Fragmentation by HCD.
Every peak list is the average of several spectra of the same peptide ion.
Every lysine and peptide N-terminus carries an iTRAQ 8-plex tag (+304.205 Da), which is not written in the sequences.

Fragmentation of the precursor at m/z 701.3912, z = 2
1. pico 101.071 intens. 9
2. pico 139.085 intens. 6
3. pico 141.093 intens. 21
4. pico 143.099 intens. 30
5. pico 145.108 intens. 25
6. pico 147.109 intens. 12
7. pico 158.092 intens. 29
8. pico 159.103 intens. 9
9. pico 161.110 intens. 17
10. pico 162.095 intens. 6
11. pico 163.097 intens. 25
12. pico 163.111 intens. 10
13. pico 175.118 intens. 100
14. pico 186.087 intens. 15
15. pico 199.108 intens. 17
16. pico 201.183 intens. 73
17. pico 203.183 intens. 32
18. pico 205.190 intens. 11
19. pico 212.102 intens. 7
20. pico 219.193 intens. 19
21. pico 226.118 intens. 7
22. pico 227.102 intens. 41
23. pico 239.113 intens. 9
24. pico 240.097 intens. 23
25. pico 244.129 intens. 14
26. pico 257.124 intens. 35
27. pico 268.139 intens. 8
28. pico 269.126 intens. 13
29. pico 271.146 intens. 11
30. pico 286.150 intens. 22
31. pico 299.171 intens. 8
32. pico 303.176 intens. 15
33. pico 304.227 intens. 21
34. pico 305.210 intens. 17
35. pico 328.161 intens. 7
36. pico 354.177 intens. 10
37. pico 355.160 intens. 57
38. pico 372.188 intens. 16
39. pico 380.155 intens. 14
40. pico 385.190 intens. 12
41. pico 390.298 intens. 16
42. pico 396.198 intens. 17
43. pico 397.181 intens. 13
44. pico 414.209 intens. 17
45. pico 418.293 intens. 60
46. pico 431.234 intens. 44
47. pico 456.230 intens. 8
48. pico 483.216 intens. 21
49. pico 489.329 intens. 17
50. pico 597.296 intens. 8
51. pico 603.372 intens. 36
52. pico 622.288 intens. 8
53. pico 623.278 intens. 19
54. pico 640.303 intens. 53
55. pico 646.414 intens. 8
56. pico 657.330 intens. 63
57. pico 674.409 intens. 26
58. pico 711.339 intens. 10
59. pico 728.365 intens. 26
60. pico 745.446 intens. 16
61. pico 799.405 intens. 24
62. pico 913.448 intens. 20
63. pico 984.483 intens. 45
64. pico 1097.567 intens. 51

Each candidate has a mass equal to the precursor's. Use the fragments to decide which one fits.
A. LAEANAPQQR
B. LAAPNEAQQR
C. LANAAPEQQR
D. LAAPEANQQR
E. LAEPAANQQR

Answer: C (LANAAPEQQR). Matched b and y ion counts: 7 for A, 7 for B, 13 for C, 7 for D and 7 for E.

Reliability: 99%
Peaks accounted for: 175.118 = y(1)+, 303.176 = y(2)+, 431.234 = y(3)+, 657.330 = y(5)+, 728.365 = y(6)+, 799.405 = y(7)+, 913.448 = y(8)+, 984.483 = y(9)+, 418.293 = b(1)+, 489.329 = b(2)+, 603.372 = b(3)+, 674.409 = b(4)+, 745.446 = b(5)+, 158.092 = y(1)-NH3+, 286.150 = y(2)-NH3+, 414.209 = y(3)-NH3+, 640.303 = y(5)-NH3+, 711.339 = y(6)-NH3+, 390.298 = a(1)+, 646.414 = a(4)+, 186.087 = int. AN, 199.108 = int. PE-CO, 227.102 = int. PE, 257.124 = int. QQ, 328.161 = int. ANAA, 354.177 = int. NAAP, 355.160 = int. PEQ, 483.216 = int. PEQQ, 101.071 = Imm-Q, 305.210 = whole tag